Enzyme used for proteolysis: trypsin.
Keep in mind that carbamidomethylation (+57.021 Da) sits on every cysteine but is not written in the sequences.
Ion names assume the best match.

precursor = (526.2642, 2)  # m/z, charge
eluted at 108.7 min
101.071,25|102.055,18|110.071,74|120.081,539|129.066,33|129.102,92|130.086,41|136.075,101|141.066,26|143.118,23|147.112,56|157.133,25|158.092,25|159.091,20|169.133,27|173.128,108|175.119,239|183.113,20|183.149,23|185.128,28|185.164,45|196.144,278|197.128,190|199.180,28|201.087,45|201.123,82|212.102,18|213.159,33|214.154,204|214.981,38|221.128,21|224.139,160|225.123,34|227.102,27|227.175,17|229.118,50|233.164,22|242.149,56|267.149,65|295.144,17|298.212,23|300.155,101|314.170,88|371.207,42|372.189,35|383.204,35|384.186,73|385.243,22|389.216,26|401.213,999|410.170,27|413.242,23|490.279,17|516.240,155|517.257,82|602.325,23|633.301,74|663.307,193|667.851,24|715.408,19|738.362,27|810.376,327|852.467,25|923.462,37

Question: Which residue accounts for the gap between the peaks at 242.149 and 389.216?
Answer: Spacing 147.067 -> phenylalanine (F), residue mass 147.068.

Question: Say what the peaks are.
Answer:
m/z 175.119: y1+
m/z 401.213: y3+
m/z 516.240: y4+
m/z 663.307: y5+
m/z 810.376: y6+
m/z 923.462: y7+
m/z 242.149: b2+
m/z 389.216: b3+
m/z 158.092: y1-NH3+
m/z 383.204: y3-H2O+
m/z 384.186: y3-NH3+
m/z 224.139: b2-H2O+
m/z 225.123: b2-NH3+
m/z 371.207: b3-H2O+
m/z 372.189: b3-NH3+
m/z 633.301: b5-H2O+
m/z 101.071: a1+
m/z 214.154: a2+
m/z 517.257: parent-H2O++
m/z 227.102: internal PE
m/z 267.149: internal FF-CO
m/z 295.144: internal FF
m/z 410.170: internal FFD
m/z 102.055: imm E
m/z 120.081: imm F

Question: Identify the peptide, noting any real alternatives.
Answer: QLFFDPER
Reliability: 0.99

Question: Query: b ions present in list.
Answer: b2 and b3.

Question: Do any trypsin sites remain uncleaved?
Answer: Zero.

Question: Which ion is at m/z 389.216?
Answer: At m/z 389.216 the ion is b3+, which denotes the first 3 residues (QLF), charge 1+.

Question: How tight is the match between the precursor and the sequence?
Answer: Compared with the calculated m/z (526.2640), the error amounts to +0.4 ppm.